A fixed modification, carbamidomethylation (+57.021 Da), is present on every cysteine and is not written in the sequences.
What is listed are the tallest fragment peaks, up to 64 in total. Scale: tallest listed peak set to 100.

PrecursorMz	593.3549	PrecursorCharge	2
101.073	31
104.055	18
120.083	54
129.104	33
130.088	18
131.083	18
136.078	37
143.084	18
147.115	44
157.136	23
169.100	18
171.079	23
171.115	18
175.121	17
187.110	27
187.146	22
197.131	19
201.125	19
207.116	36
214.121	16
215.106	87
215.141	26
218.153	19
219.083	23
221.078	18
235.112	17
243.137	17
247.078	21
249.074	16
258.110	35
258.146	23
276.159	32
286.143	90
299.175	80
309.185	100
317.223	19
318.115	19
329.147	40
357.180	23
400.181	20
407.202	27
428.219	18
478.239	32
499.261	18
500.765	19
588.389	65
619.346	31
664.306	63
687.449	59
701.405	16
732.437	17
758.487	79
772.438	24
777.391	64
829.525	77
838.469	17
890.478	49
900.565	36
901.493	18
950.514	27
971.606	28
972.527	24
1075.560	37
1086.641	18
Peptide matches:
1. VDAAAAVGTLVAK [99%]
Elemental formula: C52H92N14O17; Calculated monoisotopic mass: 1184.6765 Da; Error: +15.8 ppm; Intensity explained: 42%; Cleavages seen: 8 of 12; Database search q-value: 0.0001; Protein match: Large ribosomal subunit protein uL18 (rplR, A0AAW9JVY7); Protein positions: 72-84; Protein's organism: Carnobacterium maltaromaticum; Order not shown by the fragments: V1-D2, V7-L10
Peak labels: 286.143 = b3; 215.106 = b2; 299.175 = int AAVG; 758.487 = y8; 829.525 = y9; 687.449 = y7; 147.115 = y1; 329.147 = int DAAA; 900.565 = y10; 258.110 = int DAA; 129.104 = y1-H2O; 971.606 = y11; 187.110 = a2; 357.180 = b4; 258.146 = a3; 317.223 = y3; 218.153 = y2; 201.125 = y2-NH3; 130.088 = y1-NH3; 428.219 = b5; 499.261 = b6; 214.121 = int AAA

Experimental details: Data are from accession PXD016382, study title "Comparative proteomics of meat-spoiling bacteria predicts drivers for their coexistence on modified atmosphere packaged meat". Conditions of this sample: material: bacterial cells; medium: meat simulation medium; time: exponential growth phase. Proteolytic enzyme: trypsin. MS/MS on Q Exactive HF-X, fragmentation by HCD.